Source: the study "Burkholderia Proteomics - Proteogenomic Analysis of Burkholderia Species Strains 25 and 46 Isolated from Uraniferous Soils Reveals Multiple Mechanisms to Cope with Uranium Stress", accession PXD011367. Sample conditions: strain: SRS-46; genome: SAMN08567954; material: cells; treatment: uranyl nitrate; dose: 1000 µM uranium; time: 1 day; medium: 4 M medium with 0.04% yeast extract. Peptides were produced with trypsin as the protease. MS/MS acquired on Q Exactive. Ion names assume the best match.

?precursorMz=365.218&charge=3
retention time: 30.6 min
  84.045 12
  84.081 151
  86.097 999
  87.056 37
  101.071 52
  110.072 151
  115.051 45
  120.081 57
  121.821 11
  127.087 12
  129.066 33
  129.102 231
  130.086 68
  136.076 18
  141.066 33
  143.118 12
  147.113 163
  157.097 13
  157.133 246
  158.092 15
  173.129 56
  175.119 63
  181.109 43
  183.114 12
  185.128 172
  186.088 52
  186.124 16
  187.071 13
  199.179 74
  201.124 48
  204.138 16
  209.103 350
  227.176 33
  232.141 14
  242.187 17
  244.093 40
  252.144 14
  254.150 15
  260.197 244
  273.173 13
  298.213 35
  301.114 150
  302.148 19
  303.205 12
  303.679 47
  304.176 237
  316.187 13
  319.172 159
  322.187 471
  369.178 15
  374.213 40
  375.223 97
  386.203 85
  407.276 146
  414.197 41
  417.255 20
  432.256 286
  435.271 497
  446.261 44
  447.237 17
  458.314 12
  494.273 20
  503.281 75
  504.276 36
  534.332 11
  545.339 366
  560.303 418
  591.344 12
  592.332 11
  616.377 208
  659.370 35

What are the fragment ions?
84.08 is imm. K-17; 86.10 is imm. L/I; 87.06 is int. GG-28; 101.07 is int. GA-28; 110.07 is imm. H; 115.05 is int. GG; 129.07 is int. GA; 129.10 is y1-18; 130.09 is y1-17; 147.11 is y1; 157.10 is int. VG; 157.13 is int. AL-28; 181.11 is a2; 185.13 is int. AL; 186.09 is int. GGA; 187.07 is int. AD; 199.18 is int. LI-28; 209.10 is b2; 227.18 is int. LI; 242.19 is y2-18; 244.09 is int. GAD; 252.14 is y5(2+); 260.20 is y2; 298.21 is int. ALI; 301.11 is int. GGAD; 304.18 is b3-18; 322.19 is b3; 375.22 is y3; 407.28 is a4; 435.27 is b4; 446.26 is y4; 503.28 is y5; 560.30 is y6; 659.37 is y7

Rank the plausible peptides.
HALIVGGADLK
Reliability: almost certain

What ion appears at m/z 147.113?
What appears at m/z 147.113 is y1, namely the last residue (K), charge 1+.

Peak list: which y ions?
y1, y2, y3, y4, y5, y6 and y7.

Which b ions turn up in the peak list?
b2, b3 and b4.